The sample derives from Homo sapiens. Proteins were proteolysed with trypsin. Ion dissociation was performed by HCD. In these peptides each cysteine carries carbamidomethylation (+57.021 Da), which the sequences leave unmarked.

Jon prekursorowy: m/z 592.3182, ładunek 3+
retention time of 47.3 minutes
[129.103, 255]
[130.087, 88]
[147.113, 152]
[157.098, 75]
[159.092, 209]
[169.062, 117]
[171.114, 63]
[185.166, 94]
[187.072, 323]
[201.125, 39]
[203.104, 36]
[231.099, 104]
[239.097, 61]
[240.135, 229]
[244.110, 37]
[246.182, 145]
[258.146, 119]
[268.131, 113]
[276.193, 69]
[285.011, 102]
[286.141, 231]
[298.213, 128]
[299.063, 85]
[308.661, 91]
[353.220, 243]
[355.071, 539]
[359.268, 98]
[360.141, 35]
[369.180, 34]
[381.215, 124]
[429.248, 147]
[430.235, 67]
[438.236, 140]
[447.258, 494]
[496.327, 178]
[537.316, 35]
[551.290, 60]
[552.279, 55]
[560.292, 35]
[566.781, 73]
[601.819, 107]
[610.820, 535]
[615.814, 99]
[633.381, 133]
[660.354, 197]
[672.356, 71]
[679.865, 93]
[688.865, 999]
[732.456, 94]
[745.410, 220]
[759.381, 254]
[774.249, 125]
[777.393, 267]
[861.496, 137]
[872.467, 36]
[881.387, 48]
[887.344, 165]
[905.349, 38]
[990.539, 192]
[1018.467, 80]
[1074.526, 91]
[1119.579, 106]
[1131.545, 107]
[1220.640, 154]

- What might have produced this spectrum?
  1. EGVIGVTEEQ(+0.98)VHHIVK - confident

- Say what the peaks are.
  129.103 y1-H2O
130.087 y1-NH3
147.113 y1
157.098 int GV
169.062 b2-H2O
171.114 int IG
187.072 b2
201.125 int VT
203.104 int TE-CO
231.099 int TE
246.182 y2
258.146 a3
268.131 b3-H2O
286.141 b3
359.268 y3
360.141 int TEE
381.215 b4-H2O
438.236 b5-H2O
496.327 y4
551.290 y9-H2O 2+
560.292 y9 2+
601.819 y10-H2O 2+
610.820 y10 2+
633.381 y5
660.354 y11 2+
679.865 y12-H2O 2+
688.865 y12 2+
732.456 y6
745.410 y13 2+
861.496 y7
990.539 y8
1119.579 y9
1220.640 y10

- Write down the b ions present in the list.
  b2 and b3.